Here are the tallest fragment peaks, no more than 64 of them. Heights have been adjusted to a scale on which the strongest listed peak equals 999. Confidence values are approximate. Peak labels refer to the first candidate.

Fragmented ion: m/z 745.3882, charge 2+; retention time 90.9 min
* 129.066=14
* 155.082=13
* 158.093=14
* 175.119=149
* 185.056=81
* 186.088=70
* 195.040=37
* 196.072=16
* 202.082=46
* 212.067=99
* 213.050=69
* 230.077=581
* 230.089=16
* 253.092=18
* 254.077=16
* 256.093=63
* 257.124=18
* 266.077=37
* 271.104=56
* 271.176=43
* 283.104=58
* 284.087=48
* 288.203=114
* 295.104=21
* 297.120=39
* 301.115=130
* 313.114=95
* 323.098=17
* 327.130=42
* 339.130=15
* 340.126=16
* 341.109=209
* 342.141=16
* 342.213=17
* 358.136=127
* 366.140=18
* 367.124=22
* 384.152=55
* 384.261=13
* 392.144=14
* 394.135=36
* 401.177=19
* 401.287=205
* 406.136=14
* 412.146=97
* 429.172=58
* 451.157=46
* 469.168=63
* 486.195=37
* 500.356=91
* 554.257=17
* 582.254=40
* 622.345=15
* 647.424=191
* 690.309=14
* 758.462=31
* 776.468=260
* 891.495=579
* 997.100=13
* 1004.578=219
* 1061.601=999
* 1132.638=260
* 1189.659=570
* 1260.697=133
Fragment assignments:
internal AG: 129.066
y1-NH3: 158.093
y1: 175.119
internal NA: 186.088
a2: 202.082
b2-H2O: 212.067
b2-NH3: 213.050
b2: 230.077
internal AGAG: 257.124
y2-NH3: 271.176
b3-H2O: 283.104
b3-NH3: 284.087
y2: 288.203
b3: 301.115
b4-H2O: 340.126
b4-NH3: 341.109
b4: 358.136
y3-NH3: 384.261
internal DEF: 392.144
a5: 401.177
y3: 401.287
b5-NH3: 412.146
b5: 429.172
b6-NH3: 469.168
b6: 486.195
y4: 500.356
b7-NH3: 582.254
y5: 647.424
y6-H2O: 758.462
y6: 776.468
y7: 891.495
y8: 1004.578
y9: 1061.601
y10: 1132.638
y11: 1189.659
y12: 1260.697
Top candidate: DNAGAGLDEFVLLR
ID confidence: 99%
Chemical formula: C65H104N18O22 | Theoretical neutral mass: 1488.7573 Da | Precursor mass error: +3.1 ppm | Intensity explained: 87% | From protein: AAA family ATPase (THSYN_11765, A0A2K8U7N7) | Location: 75-88 | Taxon: Candidatus Thiodictyon | Residues whose order the peaks leave open: D1-N2

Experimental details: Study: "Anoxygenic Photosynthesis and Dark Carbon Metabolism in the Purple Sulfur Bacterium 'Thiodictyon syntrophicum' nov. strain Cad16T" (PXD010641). Sample source (organism): Candidatus Thiodictyon syntrophicum str. Cad16. The sample: strain: Cad16T; genome: GCA_002813775.1; material: cells from in situ dialysis bag culture; medium: autotrophic Pfennig's medium II; setting: Lake Cadagno chemocline, in situ. The peptides result from digestion with trypsin. How were the spectra acquired? On Q Exactive, using HCD.